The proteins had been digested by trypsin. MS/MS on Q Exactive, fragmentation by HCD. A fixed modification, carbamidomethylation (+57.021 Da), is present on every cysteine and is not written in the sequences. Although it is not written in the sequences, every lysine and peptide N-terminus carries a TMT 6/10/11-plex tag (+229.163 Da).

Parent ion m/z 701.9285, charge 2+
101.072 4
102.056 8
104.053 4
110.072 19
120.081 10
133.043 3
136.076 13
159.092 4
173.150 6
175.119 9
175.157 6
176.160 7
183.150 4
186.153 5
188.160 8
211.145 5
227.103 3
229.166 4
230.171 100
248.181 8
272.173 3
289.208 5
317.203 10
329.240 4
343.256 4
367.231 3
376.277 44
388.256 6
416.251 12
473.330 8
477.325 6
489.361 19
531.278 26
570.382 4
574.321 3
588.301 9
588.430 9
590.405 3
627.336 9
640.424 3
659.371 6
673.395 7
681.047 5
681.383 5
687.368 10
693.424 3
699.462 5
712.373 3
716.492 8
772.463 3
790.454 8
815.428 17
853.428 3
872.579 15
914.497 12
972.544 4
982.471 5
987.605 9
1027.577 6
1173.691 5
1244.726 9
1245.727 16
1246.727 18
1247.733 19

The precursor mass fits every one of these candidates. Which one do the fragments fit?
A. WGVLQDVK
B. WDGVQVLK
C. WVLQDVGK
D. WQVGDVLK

Option B.

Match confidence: 99%
Ions assigned: 376.277 [y1 +K]; 489.361 [y2 +L]; 588.430 [y3 +V]; 716.492 [y4 +Q]; 872.579 [y6 +GV]; 987.605 [y7 +D]; 416.251 [b1 +W]; 531.278 [b2 +D]; 588.301 [b3 +G]; 687.368 [b4 +V]; 815.428 [b5 +Q]; 914.497 [b6 +V]; 1027.577 [b7 +L]; 699.462 [y4-NH3]; 388.256 [a1]; 659.371 [a4]; 101.072 [imm(Q)]; 159.092 [imm(W)]; 230.171 [whole tag]